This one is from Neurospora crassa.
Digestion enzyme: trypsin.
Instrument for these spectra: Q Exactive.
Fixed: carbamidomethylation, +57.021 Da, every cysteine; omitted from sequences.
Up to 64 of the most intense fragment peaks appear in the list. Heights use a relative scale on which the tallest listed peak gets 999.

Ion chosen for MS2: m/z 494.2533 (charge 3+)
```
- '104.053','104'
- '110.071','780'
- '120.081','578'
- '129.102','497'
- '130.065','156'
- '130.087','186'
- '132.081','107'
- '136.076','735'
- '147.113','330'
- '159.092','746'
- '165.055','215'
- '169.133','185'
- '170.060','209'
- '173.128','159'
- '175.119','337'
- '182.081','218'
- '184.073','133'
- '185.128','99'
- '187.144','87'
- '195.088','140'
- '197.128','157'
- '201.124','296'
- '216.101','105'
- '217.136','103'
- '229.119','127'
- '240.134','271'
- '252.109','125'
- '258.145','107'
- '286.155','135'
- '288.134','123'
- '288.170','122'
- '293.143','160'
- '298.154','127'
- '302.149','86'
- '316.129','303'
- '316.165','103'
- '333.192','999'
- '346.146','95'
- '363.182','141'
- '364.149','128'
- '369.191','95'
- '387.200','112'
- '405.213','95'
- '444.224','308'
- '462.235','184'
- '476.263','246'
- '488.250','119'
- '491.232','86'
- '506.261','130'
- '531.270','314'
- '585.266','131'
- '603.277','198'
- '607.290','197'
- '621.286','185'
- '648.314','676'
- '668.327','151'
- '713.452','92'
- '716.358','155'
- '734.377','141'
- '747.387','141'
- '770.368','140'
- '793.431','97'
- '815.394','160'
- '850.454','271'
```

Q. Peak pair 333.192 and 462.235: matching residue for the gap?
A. It works out to 129.043, which fits glutamate (E) (residue mass 129.043).

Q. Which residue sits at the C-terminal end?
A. Residue: lysine (K).

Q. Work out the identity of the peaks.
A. y1 +K = 147.113; y2 +W = 333.192; y3 +E = 462.235; y4 +W = 648.314; y5 +V = 747.387; y7++ +DL = 488.250; b2 +EK = 258.145; b3 +F = 405.213; b4 +T = 506.261; b5 +D = 621.286; b6 +L = 734.377; y1-H2O = 129.102; y1-NH3 = 130.087; y2-NH3 = 316.165; y3-H2O = 444.224; b2-H2O = 240.134; b3-H2O = 387.200; b5-H2O = 603.277; b6-H2O = 716.358; internal DL-CO = 201.124; internal DL = 229.119; internal VW = 286.155; internal WE-CO = 288.134; internal WE = 316.129; internal FTD = 364.149; imm(F) = 120.081; imm(W) = 159.092

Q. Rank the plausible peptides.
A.
#1 EKFTDLVWEWK [99%]

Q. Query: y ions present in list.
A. y1, y2, y3, y4, y5 and y7.

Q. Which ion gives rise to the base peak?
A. Identity of m/z 333.192: y2 - the last 2 residues (WK), charge 1+.